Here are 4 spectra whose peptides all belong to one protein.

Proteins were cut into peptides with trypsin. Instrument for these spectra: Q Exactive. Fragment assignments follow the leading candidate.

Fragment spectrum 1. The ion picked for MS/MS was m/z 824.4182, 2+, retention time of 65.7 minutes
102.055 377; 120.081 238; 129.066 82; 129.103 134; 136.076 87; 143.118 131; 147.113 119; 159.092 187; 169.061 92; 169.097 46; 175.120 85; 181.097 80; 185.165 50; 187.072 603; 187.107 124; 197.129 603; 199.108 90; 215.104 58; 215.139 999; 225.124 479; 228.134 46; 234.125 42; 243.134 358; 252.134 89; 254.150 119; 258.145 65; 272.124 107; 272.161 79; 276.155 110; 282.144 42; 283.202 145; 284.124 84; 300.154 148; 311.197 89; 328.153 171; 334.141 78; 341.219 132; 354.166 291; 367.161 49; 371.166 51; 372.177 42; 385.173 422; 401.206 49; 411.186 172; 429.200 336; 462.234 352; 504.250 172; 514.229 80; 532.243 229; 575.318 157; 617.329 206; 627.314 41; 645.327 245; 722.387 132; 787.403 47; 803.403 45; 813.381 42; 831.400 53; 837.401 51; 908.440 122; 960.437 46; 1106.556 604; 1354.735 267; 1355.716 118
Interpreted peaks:
* 147.113 = y1
* 276.155 = y2
* 462.234 = y3
* 575.318 = y4
* 722.387 = y5
* 1106.556 = y9
* 243.134 = b2
* 372.177 = b3
* 429.200 = b4
* 129.103 = y1-H2O
* 258.145 = y2-H2O
* 225.124 = b2-H2O
* 354.166 = b3-H2O
* 411.186 = b4-H2O
* 102.055 = a1
* 215.139 = a2
* 401.206 = a4
* 169.061 = int(EG-H2O)
* 181.097 = int(PT-H2O)
* 187.072 = int(EG)
* 199.108 = int(PT)
* 282.144 = int(IEG-H2O)
* 300.154 = int(IEG)
* 334.141 = int(ADF)
* 385.173 = int(PTAD)
* 532.243 = int(PTADF)
* 645.327 = int(PTADFL)
* 120.081 = F immonium
* 159.092 = W immonium
Leading candidate: EIEGIPTADFLWEK (99%)

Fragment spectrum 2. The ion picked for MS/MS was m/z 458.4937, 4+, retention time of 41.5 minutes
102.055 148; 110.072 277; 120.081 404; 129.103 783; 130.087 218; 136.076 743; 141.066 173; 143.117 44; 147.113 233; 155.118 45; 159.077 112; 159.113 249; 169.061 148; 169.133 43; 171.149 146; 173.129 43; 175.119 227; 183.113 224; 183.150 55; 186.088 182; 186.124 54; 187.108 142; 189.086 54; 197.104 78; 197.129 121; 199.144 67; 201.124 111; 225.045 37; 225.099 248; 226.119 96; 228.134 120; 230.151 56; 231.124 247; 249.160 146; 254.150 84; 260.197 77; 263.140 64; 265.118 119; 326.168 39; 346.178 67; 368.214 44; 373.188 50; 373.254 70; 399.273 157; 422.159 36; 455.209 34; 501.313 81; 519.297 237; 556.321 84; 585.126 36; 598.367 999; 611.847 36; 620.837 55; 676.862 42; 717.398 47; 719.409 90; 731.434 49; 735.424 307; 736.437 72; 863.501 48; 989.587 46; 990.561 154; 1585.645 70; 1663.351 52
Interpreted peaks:
* 175.119 = y1
* 373.254 = y3
* 501.313 = y4
* 598.367 = y5
* 735.424 = y6
* 368.214 = y6 2+
* 556.321 = y9 2+
* 620.837 = y10 2+
* 186.088 = b2
* 169.061 = b2-NH3
* 102.055 = E immonium
* 110.072 = H immonium
* 120.081 = F immonium
* 136.076 = Y immonium
Leading candidate: ANLYEEFTKHPQVVR (99%)

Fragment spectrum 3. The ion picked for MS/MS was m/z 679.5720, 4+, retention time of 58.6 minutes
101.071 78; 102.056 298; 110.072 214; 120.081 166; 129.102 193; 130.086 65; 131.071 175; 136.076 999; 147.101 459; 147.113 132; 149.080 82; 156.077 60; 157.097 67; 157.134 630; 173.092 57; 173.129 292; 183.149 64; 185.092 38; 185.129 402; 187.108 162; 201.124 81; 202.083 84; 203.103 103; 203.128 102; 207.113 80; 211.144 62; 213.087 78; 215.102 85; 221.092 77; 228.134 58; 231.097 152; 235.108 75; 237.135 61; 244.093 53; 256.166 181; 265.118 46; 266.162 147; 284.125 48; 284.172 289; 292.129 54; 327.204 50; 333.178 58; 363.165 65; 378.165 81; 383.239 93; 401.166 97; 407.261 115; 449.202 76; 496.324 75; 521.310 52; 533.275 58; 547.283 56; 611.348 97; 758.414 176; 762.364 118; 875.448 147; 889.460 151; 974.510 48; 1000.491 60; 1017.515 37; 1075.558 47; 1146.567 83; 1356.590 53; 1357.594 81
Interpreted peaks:
* 147.113 = y1
* 284.172 = y2
* 383.239 = y3
* 496.324 = y4
* 611.348 = y5
* 758.414 = y6
* 889.460 = y7
* 1017.515 = y8
* 1146.567 = y9
* 185.129 = b2
* 256.166 = b3
* 327.204 = b4
* 547.283 = b6
* 129.102 = y1-H2O
* 130.086 = y1-NH3
* 266.162 = y2-H2O
* 1000.491 = y8-NH3
* 157.134 = a2
* 157.097 = int(GV)
* 202.083 = int(SN)
* 203.103 = int(ET-CO)
* 207.113 = int(AY-CO)
* 213.087 = int(ET-H2O)
* 221.092 = int(YG)
* 228.134 = int(GVA)
* 231.097 = int(ET)
* 235.108 = int(AY)
* 237.135 = int(VH)
* 244.093 = int(NE)
* 292.129 = int(AYG)
* 363.165 = int(AAYG)
* 101.071 = Q immonium
* 102.056 = E immonium
* 110.072 = H immonium
* 120.081 = F immonium
* 136.076 = Y immonium
Leading candidate: ALAAYGVAETEYSNEEQMFDLVHK (99%)

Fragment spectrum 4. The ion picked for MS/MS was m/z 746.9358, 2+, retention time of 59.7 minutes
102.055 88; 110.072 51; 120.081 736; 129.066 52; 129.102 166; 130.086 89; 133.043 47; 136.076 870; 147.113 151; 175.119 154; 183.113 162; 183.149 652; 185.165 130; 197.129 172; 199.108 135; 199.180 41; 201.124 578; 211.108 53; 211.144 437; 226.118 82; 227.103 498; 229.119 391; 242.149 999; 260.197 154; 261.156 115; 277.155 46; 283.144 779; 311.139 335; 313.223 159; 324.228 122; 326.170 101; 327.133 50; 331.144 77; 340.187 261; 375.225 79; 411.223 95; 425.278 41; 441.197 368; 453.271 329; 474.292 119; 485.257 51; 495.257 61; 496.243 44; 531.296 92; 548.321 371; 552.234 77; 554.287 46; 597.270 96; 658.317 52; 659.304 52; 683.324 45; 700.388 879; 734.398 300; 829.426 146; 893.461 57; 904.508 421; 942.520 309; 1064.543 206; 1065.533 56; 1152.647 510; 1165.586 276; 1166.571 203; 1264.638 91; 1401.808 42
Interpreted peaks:
* 147.113 = y1
* 260.197 = y2
* 375.225 = y3
* 474.292 = y4
* 700.388 = y6
* 829.426 = y7
* 942.520 = y8
* 1152.647 = y10
* 129.066 = b2
* 242.149 = b3
* 129.102 = y1-H2O
* 130.086 = y1-NH3
* 324.228 = int(PII)
* 326.170 = int(PEV)
* 340.187 = int(IEP)
* 441.197 = int(PEVD)
* 453.271 = int(PIIE)
* 554.287 = int(PEVDI)
* 102.055 = E immonium
Leading candidate: AGLVPIIEPEVDIK (99%)
Probable co-eluting peptide: EVVTC[Carbamidomethyl]GLWPLYR/2 at m/z 746.89, with y1 175.119, b2 229.119, y4 548.321, y5 734.398, y7 904.508, y9 1165.586

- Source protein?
  Fructose-bisphosphate aldolase class 1 (fda, S5ZL84, Treponema pedis).

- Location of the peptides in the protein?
  ALAAYGVAETEYSNEEQMFDLVHK (39-62), EIEGIPTADFLWEK (91-104), AGLVPIIEPEVDIK (179-192), ANLYEEFTKHPQVVR (230-244).

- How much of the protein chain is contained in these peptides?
  They account for 67 of the protein's 305 residues (22%).